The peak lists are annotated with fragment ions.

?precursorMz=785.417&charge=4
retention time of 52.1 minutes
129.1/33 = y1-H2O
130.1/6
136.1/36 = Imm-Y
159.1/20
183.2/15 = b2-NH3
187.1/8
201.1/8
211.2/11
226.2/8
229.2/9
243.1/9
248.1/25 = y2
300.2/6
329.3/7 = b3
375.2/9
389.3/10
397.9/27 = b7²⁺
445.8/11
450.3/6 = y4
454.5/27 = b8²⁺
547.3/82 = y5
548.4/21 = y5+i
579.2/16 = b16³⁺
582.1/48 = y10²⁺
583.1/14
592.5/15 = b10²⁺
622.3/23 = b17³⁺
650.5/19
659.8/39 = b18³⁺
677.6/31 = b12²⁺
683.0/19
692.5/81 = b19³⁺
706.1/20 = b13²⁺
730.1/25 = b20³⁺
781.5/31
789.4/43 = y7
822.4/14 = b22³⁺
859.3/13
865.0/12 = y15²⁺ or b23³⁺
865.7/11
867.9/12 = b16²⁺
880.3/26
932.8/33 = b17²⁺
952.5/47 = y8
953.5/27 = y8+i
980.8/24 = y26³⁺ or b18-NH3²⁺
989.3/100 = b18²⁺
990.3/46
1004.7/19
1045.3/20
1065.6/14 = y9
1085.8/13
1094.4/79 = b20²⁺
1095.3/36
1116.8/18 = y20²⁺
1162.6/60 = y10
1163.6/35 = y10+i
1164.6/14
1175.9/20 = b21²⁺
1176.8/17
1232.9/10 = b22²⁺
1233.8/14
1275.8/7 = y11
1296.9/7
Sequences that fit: {"KAEEAHKIFEGLGPKVELPLYNQPSDTK": "confident"}
Monoisotopic mass: 3137.6397 Da; Bond coverage: 16 of 27; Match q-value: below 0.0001; Protein match: Nuclear receptor corepressor 1 (Ncor1, Q60974); Measured neutral mass: 3137.639 Da; Order not shown by the fragments: K1-E3, E4-K7, F9-E10, G11-L12, P14-V16, S25-D26, T27-K28

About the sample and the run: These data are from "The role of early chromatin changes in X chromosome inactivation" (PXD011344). Source species: Mus musculus. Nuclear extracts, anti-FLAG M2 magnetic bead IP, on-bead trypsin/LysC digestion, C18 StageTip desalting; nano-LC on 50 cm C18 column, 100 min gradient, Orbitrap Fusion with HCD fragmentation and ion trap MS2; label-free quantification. The sample: strain: TX1072 female embryonic stem cell line or derived clone; material: embryonic stem cell nuclear extract; extract: anti-FLAG immunoprecipitation, on-bead digest. Peptides were generated by digestion with trypsin. Instrument: Orbitrap Fusion (fragmentation by HCD). Expect fragment mass errors of up to 0.5 m/z.